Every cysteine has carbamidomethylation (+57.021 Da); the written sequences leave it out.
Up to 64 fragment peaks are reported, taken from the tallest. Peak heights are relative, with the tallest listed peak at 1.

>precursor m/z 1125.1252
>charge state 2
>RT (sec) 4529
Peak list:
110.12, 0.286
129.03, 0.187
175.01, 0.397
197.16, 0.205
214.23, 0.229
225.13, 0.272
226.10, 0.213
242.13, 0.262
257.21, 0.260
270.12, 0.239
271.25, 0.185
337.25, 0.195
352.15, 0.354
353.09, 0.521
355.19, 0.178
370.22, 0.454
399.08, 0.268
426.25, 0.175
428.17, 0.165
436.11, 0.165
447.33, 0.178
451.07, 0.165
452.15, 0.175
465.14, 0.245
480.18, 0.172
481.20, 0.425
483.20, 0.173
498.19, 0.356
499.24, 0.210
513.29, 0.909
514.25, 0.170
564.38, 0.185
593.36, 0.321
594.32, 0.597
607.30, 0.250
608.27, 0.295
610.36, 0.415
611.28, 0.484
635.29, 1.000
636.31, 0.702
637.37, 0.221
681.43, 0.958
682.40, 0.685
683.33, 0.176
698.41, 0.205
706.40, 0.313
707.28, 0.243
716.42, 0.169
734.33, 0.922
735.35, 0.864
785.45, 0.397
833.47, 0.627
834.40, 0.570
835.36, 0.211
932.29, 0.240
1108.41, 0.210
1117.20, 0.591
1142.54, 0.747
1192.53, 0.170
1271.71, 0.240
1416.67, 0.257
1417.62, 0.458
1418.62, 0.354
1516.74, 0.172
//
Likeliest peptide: VAVLDHVVPQPLANDAPPQLR
Probability correct: 0.90
Chemical formula: C101H165N29O29
Calculated mass: 2248.2328 Da
Precursor error: +1.4 ppm
Share of listed intensity explained: 35%
Bonds covered: 9 of 20
Observed mass: 2248.236 Da
Order taken from the database: V1-V3, L4-D5, P9-D15, P18-L20
Fragment annotation: 175.01 is y1 +R | 513.29 is y4 +PQL | 610.36 is y5 +P | 681.43 is y6 +A | 1416.67 is y13 | 270.12 is b3 +VAV | 498.19 is b5 +LD | 635.29 is b6 +H | 734.33 is b7 +V | 833.47 is b8 +V | 480.18 is b5-H2O | 716.42 is b7-H2O | 242.13 is a3 | 355.19 is a4 | 607.30 is a6 | 706.40 is a7 | 110.12 is imm. H | 514.25 is y4 iso1

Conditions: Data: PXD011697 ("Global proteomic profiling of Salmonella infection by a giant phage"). The sample originates from Salmonella phage SPN3US. Recorded for this sample: material: cells; medium: M9CA medium with glucose. Protein digestion was performed with trypsin. Instrument | Orbitrap Fusion Lumos. Low-resolution MS/MS; allow 0.5 m/z on fragment masses.